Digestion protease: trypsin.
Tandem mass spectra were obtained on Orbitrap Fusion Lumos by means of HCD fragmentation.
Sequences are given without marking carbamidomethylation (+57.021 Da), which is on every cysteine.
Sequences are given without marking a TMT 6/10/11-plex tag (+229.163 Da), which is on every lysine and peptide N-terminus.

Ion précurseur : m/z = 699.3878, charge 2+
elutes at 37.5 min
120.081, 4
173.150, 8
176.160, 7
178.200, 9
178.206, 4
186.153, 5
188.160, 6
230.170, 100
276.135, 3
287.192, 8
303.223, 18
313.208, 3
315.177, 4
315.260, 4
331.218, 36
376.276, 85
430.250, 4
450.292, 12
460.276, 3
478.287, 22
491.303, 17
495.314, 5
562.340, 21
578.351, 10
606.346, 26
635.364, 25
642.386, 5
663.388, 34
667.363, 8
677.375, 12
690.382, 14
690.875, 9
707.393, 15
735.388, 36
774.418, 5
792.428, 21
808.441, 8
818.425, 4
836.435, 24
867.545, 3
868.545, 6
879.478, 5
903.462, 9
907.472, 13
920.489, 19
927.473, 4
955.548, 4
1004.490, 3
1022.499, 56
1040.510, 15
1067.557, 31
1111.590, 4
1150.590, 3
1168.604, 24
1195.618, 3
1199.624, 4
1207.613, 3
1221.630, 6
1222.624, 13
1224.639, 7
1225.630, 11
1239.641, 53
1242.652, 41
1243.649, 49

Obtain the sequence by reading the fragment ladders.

The 2+ precursor ion, m/z 699.3878, has neutral mass 1396.761 Da.

y-ion ladder, read starting at the C-terminus, from H2O plus a proton (19.018):
y1 376.276: +357.258 = K(+229.16)
y2 491.303: +115.027 = D
y3 562.340: +71.037 = A
y4 663.388: +101.048 = T
y5 792.428: +129.040 = E
y6 920.489: +128.061 = Q
y7 1067.557: +147.068 = F
Subtract the last y ion from the whole peptide (MH+): 330.21 = T with the terminal +229.16

Series: b; read from: N-terminus; start: a proton (1.007):
b1 331.218: +330.211 = T with the terminal +229.16
b2 478.287: +147.069 = F
b3 606.346: +128.059 = Q
b4 735.388: +129.042 = E
b5 836.435: +101.047 = T
b6 907.472: +71.037 = A
b7 1022.499: +115.027 = D
Mass difference, last b ion to MH+ minus H2O: 357.26 = K(+229.16)

The matched peptide reads TFQETADK and has a calculated mass of 1396.760 Da.

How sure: firm
Explained peaks: cleaved tag 230.170, y1 376.276, b7 1022.499, b1 331.218, b4 735.388, y4 663.388, y7 1067.557, b3 606.346, b5 836.435, b2 478.287, y5 792.428, y3 562.340, y6 920.489, a1 303.223, y2 491.303, a4 707.393, prec-H2O++ 690.382, b6 907.472, a2 450.292, a3 578.351, prec-NH3++ 690.875, y6-NH3 903.462, a5 808.441, y5-H2O 774.418, a6 879.478, b5-H2O 818.425, immonium F 120.081, b7-H2O 1004.490, int FQ 276.135, b2-H2O 460.276